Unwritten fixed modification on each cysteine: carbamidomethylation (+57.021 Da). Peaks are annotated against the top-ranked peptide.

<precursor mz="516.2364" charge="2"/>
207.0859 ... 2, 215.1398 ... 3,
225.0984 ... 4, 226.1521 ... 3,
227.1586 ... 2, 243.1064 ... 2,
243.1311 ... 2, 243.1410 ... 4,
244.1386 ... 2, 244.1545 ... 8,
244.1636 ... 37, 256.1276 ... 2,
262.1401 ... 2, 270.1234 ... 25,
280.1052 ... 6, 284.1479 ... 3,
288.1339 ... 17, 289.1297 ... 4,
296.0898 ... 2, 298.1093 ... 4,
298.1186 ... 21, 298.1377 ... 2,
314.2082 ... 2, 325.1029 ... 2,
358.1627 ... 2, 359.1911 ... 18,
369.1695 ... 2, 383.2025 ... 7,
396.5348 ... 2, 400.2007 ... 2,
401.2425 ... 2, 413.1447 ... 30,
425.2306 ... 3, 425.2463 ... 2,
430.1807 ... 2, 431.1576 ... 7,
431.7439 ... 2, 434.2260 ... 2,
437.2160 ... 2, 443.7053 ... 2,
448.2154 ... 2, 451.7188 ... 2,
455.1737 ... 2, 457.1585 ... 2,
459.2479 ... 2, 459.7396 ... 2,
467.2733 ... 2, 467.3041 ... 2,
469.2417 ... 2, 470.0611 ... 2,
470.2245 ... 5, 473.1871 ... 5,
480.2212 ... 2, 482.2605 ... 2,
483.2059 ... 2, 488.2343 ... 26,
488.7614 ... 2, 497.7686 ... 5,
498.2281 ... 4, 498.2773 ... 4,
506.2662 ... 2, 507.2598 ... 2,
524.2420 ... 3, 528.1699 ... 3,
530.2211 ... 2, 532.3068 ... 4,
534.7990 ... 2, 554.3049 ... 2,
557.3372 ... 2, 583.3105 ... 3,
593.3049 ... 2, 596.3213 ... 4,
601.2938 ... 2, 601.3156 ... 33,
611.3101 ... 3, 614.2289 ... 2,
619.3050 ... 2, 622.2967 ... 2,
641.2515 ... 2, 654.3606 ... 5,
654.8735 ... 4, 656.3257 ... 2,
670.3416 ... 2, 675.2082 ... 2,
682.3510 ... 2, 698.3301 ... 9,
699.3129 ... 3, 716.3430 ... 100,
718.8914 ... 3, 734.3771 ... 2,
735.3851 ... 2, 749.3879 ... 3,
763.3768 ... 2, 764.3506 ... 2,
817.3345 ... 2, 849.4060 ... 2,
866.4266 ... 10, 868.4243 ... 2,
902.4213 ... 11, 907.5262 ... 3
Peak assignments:
- 215.1398: internal LE-CO
- 226.1521: y2-H2O+
- 243.1311: internal LE
- 244.1636: y2+
- 288.1339: a2+
- 298.1186: b2-H2O+
- 359.1911: y3+
- 413.1447: b3-H2O+
- 431.1576: b3+
- 451.7188: y7++
- 470.2245: y4-H2O+
- 473.1871: internal DLED
- 488.2343: y4+
- 583.3105: y5-H2O+
- 601.3156: y5+
- 698.3301: y6-H2O+
- 699.3129: y6-NH3+
- 716.3430: y6+
- 902.4213: y7+
Proposed sequence: EWDLEDPK
Est. probability: 99%
Other possibilities: none in contention
Precursor mass error: -2.4 ppm | Cleavages seen: 6 of 7 | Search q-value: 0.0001 | Source protein: SAGA complex/transcription factor TFIID complex subunit TAF9 (TAF9, Q05027) | Position in protein: 148-155

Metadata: The analysed material came from Saccharomyces cerevisiae. The digestion used trypsin. Instrument = timsTOF Pro.